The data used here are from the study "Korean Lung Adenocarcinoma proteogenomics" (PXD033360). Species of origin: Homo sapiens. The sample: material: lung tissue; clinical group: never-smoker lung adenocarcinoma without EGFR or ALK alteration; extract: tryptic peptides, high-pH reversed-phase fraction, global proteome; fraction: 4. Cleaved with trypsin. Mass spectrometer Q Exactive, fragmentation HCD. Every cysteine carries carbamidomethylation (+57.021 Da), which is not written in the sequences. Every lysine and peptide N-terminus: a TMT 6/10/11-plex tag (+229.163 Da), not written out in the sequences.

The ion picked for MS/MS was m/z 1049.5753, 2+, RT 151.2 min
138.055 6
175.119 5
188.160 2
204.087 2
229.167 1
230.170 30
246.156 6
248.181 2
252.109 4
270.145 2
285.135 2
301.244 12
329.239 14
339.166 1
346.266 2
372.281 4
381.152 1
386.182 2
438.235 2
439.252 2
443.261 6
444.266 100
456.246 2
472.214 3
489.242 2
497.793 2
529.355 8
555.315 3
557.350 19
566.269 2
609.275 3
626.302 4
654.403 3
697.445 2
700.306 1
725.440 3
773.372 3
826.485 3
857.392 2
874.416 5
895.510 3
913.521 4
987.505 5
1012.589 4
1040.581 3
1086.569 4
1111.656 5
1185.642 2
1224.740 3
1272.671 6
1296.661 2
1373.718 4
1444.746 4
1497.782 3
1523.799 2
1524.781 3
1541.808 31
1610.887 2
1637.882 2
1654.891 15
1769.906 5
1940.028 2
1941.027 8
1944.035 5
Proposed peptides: {"VDLPATSVVITFHNEAR": "99%"}
Mods: only the fixed ones | Formula: C91[13C]4H153N24[15N]O28 | Error: -2.9 ppm | Matched intensity: 85% | Cleavages seen: 15 of 16 | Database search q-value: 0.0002 | Protein match: Polypeptide N-acetylgalactosaminyltransferase 2 (GALNT2, Q10471) | Location: 133-149 | Residues whose order the peaks leave open: N14-E15
Assignments:
138.055 6 ?
175.119 5 y1
188.160 2 ?
204.087 2 ?
229.167 1 ?
230.170 30 tag ion
246.156 6 y2
248.181 2 ?
252.109 4 int HN
270.145 2 int PAT
285.135 2 int FH
301.244 12 a1
329.239 14 b1
339.166 1 ?
346.266 2 ?
372.281 4 ?
381.152 1 int HNE
386.182 2 int TFH
438.235 2 ?
439.252 2 ?
443.261 6 ?
444.266 100 b2
456.246 2 int PATSV
472.214 3 y4-NH3
489.242 2 y4
497.793 2 ?
529.355 8 a3
555.315 3 int PATSVV
557.350 19 b3
566.269 2 ?
609.275 3 y5-NH3
626.302 4 y5
654.403 3 b4
697.445 2 a5
700.306 1 ?
725.440 3 b5
773.372 3 y6
826.485 3 b6
857.392 2 y7-NH3
874.416 5 y7
895.510 3 b7-H2O
913.521 4 b7
987.505 5 y8
1012.589 4 b8
1040.581 3 prec-H2O 2+
1086.569 4 y9
1111.656 5 b9
1185.642 2 y10
1224.740 3 b10
1272.671 6 y11
1296.661 2 ?
1373.718 4 y12
1444.746 4 y13
1497.782 3 ?
1523.799 2 y14-H2O
1524.781 3 y14-NH3
1541.808 31 y14
1610.887 2 ?
1637.882 2 ?
1654.891 15 y15
1769.906 5 y16
1940.028 2 ?
1941.027 8 ?
1944.035 5 ?